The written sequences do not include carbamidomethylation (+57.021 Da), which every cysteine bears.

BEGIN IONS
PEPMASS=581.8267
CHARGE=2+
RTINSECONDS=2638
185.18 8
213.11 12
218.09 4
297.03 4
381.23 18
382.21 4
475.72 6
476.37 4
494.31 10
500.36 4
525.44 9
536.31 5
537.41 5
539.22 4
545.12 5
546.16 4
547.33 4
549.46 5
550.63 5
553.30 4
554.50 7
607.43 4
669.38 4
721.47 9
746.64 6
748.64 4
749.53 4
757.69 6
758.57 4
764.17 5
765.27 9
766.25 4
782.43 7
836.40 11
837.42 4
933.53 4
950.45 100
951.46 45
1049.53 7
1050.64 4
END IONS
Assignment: IVNDNLLYAK
Confidence: high
Competing matches: -
Explained intensity: 77%
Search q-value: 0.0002
From protein: Nucleolar protein (TCDM_03142, V5BK67)
Protein's organism: Trypanosoma cruzi
Annotation: 185.18 is a2 | 213.11 is b2 | 218.09 is y2 | 381.23 is y3 | 382.21 is y3 iso1 | 475.72 is y8(2+) | 494.31 is y4 | 525.44 is y9(2+) | 539.22 is b5-NH3 | 607.43 is y5 | 669.38 is b6 | 721.47 is y6 | 765.27 is b7-NH3 | 766.25 is b7-NH3 iso1 | 782.43 is b7 | 836.40 is y7 | 837.42 is y7 iso1 | 933.53 is y8-NH3 | 950.45 is y8 | 951.46 is y8 iso1 | 1049.53 is y9 | 1050.64 is y9 iso1

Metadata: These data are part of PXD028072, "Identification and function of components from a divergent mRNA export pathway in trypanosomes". Organism(s): Trypanosoma cruzi Dm28c. The protease used was trypsin. Instrument | LTQ Orbitrap XL ETD. Fragments were measured at unit resolution, so match them within 0.5 m/z.